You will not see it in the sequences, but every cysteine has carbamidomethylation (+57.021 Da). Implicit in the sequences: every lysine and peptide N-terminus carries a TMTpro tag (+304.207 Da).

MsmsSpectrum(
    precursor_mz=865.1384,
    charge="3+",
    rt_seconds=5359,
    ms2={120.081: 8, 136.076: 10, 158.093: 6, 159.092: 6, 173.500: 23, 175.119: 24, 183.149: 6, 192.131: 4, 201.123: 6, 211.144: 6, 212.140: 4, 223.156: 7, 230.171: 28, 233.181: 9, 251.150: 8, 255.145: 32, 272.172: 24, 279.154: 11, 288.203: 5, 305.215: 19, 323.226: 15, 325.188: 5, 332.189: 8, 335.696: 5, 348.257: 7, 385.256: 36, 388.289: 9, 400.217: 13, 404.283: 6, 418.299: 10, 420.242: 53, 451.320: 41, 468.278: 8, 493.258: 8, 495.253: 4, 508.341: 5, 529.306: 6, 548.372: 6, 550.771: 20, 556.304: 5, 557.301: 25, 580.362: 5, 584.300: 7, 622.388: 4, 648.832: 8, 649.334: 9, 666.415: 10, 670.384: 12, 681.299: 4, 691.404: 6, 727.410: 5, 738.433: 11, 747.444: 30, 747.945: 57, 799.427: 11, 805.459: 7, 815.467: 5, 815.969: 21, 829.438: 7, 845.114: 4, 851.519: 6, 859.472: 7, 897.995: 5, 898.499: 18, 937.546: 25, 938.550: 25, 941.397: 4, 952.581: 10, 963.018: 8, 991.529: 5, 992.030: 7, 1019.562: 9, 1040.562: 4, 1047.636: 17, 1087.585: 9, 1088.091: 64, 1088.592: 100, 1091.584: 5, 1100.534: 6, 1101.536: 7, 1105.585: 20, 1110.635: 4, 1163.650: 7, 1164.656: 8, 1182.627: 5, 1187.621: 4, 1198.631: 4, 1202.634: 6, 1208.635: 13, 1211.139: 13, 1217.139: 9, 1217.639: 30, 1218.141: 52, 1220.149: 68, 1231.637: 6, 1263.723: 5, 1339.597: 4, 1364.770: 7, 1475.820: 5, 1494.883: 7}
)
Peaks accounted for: 175.12 y1, 272.17 y2, 385.26 y3, 727.41 y6, 937.55 y8, 747.44 y13^2, 898.00 y15^2, 1087.59 y18^2, 420.24 b1, 557.30 b2, 279.15 b2^2, 670.38 b3, 335.70 b3^2, 799.43 b4, 400.22 b4^2, 493.26 b5^2, 1100.53 b6, 550.77 b6^2, 1040.56 b15^2, 158.09 y1-NH3, 255.15 y2-NH3, 1163.65 y10-NH3, 738.43 y13-H2O^2, 648.83 b8-H2O^2, 529.31 a2, 859.47 p-NH3^3, 325.19 internal-PLN, 159.09 immonium W, 305.22 cleaved tag, 649.33 b8-H2O^2+i, 938.55 y8+i, 1101.54 b6+i, 1164.66 y10-NH3+i
Proposed peptides: {"DHLEWDLTVSRPLNVELPR": 0.99}
Modified residues: only the fixed ones | Chemical formula: C110[13C]7H186N30[15N]2O34 | Theoretical neutral mass: 2592.3985 Da | Precursor mass error: -2.0 ppm | Matched intensity: 35% | Cleavages seen: 12 of 18 | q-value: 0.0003 | Precursor neutral mass: 2592.393 Da

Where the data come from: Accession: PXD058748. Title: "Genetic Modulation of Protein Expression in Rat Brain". The sample under study is from Rattus norvegicus. The sample: material: whole brain. enzyme=trypsin. The instrument in this experiment was Orbitrap Fusion; ions were fragmented by HCD.